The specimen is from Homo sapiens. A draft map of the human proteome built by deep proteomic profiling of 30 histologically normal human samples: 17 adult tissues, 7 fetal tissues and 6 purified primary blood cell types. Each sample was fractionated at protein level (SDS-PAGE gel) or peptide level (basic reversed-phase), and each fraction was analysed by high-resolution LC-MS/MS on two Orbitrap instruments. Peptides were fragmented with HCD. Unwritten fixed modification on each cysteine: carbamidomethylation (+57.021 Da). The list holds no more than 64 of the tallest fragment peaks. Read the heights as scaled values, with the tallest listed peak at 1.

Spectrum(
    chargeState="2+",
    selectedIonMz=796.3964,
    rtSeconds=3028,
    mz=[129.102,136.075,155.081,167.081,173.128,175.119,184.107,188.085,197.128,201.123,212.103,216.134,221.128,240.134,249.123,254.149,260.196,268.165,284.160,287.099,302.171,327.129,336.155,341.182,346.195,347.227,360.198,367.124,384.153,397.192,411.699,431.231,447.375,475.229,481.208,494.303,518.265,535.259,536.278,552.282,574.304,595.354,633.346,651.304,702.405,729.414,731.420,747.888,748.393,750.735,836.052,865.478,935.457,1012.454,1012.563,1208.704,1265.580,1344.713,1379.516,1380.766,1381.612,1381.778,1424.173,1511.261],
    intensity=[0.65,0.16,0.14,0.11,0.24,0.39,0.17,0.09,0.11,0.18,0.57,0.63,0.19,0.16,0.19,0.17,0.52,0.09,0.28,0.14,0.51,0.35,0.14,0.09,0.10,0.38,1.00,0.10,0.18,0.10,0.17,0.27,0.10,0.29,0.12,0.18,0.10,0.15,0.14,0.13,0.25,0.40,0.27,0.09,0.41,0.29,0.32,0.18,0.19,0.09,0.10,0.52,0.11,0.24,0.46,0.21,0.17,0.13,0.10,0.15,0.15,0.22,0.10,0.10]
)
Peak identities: {"y1 +R": 175.119, "y3 +GQ": 360.198, "y4 +D": 475.229, "y5 +V": 574.304, "y11^2": 633.346, "b2 +PN": 212.103, "b3 +D": 327.129, "b4 +G": 384.153, "b5 +P": 481.208, "b4-17": 367.124, "a2": 184.107, "GPV internal": 254.149, "NDG internal": 287.099, "imm. Y": 136.075}
Leading candidate: PNDGPVFYKVDGQR, 0.99
PTMs: none
Theoretical neutral mass: 1590.7791 Da
Matched intensity: 28%
Backbone bonds with an ion: 8 of 13
Protein: CB1 cannabinoid receptor-interacting protein 1 (CNRIP1, Q96F85)
Residues: 18-31
Species: Homo sapiens
Residues whose order the peaks leave open: P1-N2, V6-K9, G12-Q13